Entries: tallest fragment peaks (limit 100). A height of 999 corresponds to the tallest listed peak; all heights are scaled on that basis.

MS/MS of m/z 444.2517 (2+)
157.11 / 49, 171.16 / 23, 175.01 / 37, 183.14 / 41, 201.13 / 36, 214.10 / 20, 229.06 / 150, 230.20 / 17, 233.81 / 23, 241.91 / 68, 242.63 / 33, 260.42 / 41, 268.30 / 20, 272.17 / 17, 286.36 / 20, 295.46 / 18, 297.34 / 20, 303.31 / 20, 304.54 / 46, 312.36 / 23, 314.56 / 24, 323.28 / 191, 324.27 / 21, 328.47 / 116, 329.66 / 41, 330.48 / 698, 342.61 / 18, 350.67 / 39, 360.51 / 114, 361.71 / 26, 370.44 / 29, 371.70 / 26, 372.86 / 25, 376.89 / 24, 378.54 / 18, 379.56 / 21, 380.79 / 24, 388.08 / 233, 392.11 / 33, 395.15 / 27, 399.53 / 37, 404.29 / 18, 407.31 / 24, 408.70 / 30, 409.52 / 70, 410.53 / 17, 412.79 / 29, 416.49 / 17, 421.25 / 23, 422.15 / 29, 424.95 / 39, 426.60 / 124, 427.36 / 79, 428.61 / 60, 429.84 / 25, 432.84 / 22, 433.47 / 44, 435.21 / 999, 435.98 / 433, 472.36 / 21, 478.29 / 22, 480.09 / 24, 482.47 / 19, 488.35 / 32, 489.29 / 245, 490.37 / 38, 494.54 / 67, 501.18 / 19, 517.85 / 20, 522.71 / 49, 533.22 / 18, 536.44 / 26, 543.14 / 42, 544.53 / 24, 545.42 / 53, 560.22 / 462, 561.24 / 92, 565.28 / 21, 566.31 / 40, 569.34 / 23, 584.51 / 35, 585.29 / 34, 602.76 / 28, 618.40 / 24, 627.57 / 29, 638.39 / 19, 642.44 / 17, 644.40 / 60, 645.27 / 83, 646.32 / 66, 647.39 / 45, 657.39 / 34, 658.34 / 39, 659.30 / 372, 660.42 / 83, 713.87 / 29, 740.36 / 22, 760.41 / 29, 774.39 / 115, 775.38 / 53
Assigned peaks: {"y(1) +R": 175.01, "y(3) +GK": 360.51, "y(4) +E": 489.29, "y(5) +A": 560.22, "y(6) +V": 659.30, "y(6)++": 330.48, "y(7) +D": 774.39, "y(7)++": 388.08, "b(2) +ID": 229.06, "a(2)": 201.13, "parent-H2O++": 435.21, "y(4) 13C": 490.37, "y(5) 13C": 561.24, "y(6) 13C": 660.42, "y(7) 13C": 775.38}
First choice: IDVAEGKR
Posterior probability: 99%
Other possibilities: n/a
Modifications: none; Chemical formula: C37H66N12O13; Theoretical neutral mass: 886.4872 Da; Error: +1.8 ppm; Bonds covered: 6 of 7

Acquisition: The analysed material came from Bemisia tabaci. Sample details: material: whole adult insects; medium: cotton seedlings. Proteolysis was carried out with trypsin. Acquisition instrument: LTQ Orbitrap Velos. Expect fragment mass errors of up to 0.5 m/z.